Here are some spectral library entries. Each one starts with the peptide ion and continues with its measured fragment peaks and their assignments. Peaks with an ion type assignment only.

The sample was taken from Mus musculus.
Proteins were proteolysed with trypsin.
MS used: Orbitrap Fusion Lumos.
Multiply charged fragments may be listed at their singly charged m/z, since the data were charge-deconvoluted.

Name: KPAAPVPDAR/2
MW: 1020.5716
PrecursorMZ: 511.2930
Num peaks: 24
141.102 19 PA-CO internal
158.092 7 y1-NH3
169.097 26 PA internal
175.119 36 y1
197.128 7 PV internal
209.128 7 b2-NH3
226.155 11 b2
240.135 32 PAA internal
246.156 99 y2
279.182 13 b3-H2O
297.191 10 b3
337.186 5 PAAP internal
368.230 20 b4
436.255 5 PAAPV internal
441.211 14 y4-NH3
447.247 7 y9++
458.238 18 y4
557.304 6 y5
564.350 7 b6
654.358 100 y6
725.395 50 y7
776.431 22 b8
796.435 77 y8
893.485 79 y9
Estimated probability: 99%